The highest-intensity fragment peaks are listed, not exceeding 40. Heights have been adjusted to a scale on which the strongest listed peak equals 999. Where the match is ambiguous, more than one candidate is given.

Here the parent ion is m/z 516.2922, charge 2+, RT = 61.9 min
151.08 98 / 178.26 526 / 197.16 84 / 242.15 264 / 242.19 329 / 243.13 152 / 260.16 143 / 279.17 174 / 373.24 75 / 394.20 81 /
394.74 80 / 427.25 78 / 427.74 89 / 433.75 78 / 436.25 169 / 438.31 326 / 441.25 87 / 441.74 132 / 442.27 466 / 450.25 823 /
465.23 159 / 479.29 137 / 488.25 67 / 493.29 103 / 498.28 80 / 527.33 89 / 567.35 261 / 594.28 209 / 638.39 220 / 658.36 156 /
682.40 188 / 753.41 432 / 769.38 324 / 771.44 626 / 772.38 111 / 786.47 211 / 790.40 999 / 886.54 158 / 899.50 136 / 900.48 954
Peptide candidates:
1. KIPVEADFL [0.99]
Modified residues: none
Molecular formula: C49H78N10O14
Mass error: -0.0 ppm
Intensity explained: 44%
Bond coverage: 6 of 8
Order not shown by the fragments: K1-I2, P3-V4
Fragment annotation: 279.17 (y2), 394.20 (y3), 465.23 (y4), 594.28 (y5), 790.40 (y7), 242.19 (b2), 438.31 (b4), 567.35 (b5), 638.39 (b6), 753.41 (b7), 900.48 (b8), 772.38 (y7-H2O), 441.74 (b8-H2O++)

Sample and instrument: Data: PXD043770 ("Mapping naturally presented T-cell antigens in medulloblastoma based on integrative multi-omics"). The sample material stems from Homo sapiens. The peptides were not produced by a protease digestion step. Which instrument and fragmentation? Orbitrap Fusion Lumos and CID.